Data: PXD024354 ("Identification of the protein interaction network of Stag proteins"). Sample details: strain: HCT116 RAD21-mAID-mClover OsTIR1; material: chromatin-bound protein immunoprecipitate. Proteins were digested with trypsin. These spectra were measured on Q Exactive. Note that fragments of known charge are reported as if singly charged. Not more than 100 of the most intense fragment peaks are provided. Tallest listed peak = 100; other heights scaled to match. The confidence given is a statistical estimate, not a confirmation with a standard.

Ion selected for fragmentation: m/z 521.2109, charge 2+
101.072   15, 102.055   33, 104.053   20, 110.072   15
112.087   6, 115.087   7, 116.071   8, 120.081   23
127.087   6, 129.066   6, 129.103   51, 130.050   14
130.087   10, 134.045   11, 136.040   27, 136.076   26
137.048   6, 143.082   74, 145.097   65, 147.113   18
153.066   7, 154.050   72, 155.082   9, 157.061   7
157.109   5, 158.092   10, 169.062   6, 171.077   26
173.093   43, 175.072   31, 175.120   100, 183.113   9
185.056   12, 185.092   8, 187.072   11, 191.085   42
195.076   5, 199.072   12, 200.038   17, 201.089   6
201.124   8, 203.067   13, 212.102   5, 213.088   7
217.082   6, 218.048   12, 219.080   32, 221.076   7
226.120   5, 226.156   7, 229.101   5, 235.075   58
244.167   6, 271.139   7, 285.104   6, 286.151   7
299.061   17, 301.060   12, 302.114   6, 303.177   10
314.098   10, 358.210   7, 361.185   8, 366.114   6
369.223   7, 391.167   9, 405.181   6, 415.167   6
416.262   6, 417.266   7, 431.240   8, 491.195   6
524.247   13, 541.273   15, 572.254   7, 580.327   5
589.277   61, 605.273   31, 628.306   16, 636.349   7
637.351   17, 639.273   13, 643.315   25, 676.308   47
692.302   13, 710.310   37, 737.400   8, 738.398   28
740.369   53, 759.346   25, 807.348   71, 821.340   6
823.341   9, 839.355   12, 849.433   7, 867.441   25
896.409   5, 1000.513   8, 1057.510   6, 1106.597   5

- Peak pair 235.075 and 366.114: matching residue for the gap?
  The step is 131.039; methionine (M) has residue mass 131.040 and matches it.

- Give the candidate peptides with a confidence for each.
  SM(+15.99)MSPMADR [0.98]

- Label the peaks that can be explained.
  y_1	175.120
y_3	361.185
y_5	589.277
y_6	676.308
y_7	807.348
b_2	235.075
b_3	366.114
y_1-H2O	157.109
y_1-NH3	158.092
y_5-NH3	572.254
b_2-CH4SO	171.077
int. PMAD	415.167
imm(M)	104.053
imm(R-NH3)	112.087

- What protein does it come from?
  Protein SON (SON, P18583), residues 1073 to 1081.

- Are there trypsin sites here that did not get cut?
  Missed sites: 0.

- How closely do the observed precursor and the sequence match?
  Error -1.6 ppm vs. calculated m/z 521.2117.

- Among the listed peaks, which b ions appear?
  b2 and b3.